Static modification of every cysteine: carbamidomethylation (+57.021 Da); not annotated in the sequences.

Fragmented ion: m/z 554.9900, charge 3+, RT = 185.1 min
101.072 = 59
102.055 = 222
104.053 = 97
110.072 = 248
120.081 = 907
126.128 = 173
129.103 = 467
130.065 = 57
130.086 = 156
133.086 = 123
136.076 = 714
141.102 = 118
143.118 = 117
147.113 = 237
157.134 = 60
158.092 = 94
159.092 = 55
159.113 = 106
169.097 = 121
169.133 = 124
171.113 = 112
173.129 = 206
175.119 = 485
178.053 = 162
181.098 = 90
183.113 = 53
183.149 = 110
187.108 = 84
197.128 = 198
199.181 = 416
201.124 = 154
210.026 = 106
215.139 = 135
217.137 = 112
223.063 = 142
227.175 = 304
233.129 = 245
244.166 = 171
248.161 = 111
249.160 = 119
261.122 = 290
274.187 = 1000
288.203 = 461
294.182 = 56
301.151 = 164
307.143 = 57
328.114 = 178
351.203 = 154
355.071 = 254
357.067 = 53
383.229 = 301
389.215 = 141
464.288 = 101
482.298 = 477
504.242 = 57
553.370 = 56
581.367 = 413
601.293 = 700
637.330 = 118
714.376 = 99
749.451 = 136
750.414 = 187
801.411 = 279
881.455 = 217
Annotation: 175.119: y1 +R, 274.187: y2 +V, 389.215: y3 +D, 504.242: y4 +D, 601.293: y5 +P, 301.151: y5 2+, 714.376: y6 +L, 801.411: y7 +S, 197.128: b2 +VP, 482.298: b5 +TLA, 581.367: b6 +V, 749.451: b8 +PA, 158.092: y1-NH3, 464.288: b5-H2O, 169.133: a2, 553.370: a6, 328.114: int PDD, 383.229: int PTLA
Peptide: VPTLAVPAISLPDDVR (confidence 90%)
Calculated mass: 1661.9352 Da
Precursor mass error: +7.8 ppm
Matched intensity: 36%
Bond coverage: 11 of 15
Protein's organism: Homo sapiens
Measured neutral mass: 1661.948 Da
Order not fixed by the main ion series: V1-P2, T3-A5, P7-A8

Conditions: The biological source of the sample is Homo sapiens. The sample: material: peripheral blood mononuclear cells; treatment: inflammatory stimulation; extract: nuclear proteins; method: Q Exactive LC-MS/MS. Cleavage enzyme: trypsin. Fragmentation technique: HCD.